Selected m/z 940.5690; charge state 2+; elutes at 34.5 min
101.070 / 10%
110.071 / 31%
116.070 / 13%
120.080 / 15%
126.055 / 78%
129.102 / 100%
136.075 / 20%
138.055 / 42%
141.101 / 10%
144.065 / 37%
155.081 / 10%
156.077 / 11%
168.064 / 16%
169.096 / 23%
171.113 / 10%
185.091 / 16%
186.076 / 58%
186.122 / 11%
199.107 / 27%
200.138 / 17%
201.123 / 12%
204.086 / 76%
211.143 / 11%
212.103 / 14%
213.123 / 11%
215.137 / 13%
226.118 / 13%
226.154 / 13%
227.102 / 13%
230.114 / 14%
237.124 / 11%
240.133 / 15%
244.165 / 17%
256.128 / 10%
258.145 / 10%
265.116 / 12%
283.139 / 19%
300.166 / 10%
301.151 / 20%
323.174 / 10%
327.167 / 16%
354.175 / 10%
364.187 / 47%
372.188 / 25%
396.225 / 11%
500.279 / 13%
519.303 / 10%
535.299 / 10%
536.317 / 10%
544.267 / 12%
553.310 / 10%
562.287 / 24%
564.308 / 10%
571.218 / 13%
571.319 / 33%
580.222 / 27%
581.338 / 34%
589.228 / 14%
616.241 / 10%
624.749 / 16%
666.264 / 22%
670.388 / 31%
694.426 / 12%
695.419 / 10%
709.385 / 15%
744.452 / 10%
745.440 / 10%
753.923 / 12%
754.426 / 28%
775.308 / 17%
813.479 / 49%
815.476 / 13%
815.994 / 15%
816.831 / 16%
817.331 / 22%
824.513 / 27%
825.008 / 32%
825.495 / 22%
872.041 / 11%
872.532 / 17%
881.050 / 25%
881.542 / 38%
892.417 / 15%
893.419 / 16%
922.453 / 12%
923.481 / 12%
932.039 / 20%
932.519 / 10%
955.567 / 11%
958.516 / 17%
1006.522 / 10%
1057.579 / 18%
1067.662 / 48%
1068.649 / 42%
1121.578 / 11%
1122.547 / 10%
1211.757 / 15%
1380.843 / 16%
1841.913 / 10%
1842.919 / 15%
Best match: ATGAAKAVGKVIPALNGKLT (0.90)
Modified residues: none
Chemical formula: C84H150N24O24
Calculated mass: 1879.1255 Da
Error: -1.1 ppm
Explained intensity: 26%
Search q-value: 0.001
Species: Diaphorina citri
Neutral mass: 1879.123 Da
Stretches of unproven order: A1-G3, G9-I12, P13-K18
Peak assignments: b2-H2O 155.081 | b3-H2O 212.103 | y2-H2O 215.137 | b3 230.114 | b4-H2O 283.139 | int NGK 300.166 | b4 301.151 | b5-H2O 354.175 | b5 372.188 | int PALN 396.225 | b6 500.279 | b7-H2O 553.310 | b7 571.319 | int PALNGK 581.338 | b8 670.388 | y8 813.479 | b18-NH3++ 815.994 | b18++ 824.513 | b18++ 13C 825.008 | b19-H2O++ 872.041 | b19-NH3++ 872.532 | b19++ 881.050 | p-NH3++ 932.039 | b12 1067.662 | y14 1380.843

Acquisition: Organism of origin: Diaphorina citri. Which protease was used? None; the peptides were measured undigested. Data were collected on Orbitrap Fusion Lumos.